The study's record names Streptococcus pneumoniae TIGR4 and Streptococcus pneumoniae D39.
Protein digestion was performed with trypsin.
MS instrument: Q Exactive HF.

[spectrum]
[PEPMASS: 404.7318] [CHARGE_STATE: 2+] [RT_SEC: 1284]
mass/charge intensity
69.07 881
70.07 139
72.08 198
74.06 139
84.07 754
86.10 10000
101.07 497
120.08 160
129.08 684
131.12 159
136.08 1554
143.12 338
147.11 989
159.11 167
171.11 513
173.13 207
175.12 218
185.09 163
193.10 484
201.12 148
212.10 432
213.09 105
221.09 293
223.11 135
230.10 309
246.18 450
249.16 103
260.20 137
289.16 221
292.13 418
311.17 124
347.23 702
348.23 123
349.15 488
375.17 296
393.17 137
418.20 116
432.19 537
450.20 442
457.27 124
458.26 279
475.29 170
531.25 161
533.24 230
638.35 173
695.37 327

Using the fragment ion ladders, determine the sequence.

With a charge of 2+, the precursor at m/z 404.7318 amounts to 807.449 Da as a neutral molecule.

y ions: C-terminus first, starting mass water plus a proton (19.018):
y1 147.11: +128.09 = K
y2 246.18: +99.07 = V
y3 347.23: +101.05 = T
y4 475.29: +128.06 = Q
y5 638.35: +163.06 = Y
y6 695.37: +57.02 = G
Last y -> MH+ (whole peptide): 113.09 = L/I

The spectrum matches IGYQTVK, whose calculated mass is 807.449 Da. Telling L from I takes more than these masses.

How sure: high
Interpreted peaks:
- 72.08: V immonium
- 74.06: T immonium
- 86.10: L/I immonium
- 101.07: Q immonium
- 136.08: Y immonium
- 143.12: a2+
- 147.11: y1+
- 171.11: b2+
- 173.13: internal TV-CO
- 193.10: internal GY-CO
- 201.12: internal TV
- 221.09: internal GY
- 246.18: y2+
- 292.13: internal YQ
- 311.17: y5-NH3++
- 347.23: y3+
- 349.15: internal GYQ
- 450.20: internal GYQT
- 457.27: y4-H2O+
- 458.26: y4-NH3+
- 475.29: y4+
- 638.35: y5+
- 695.37: y6+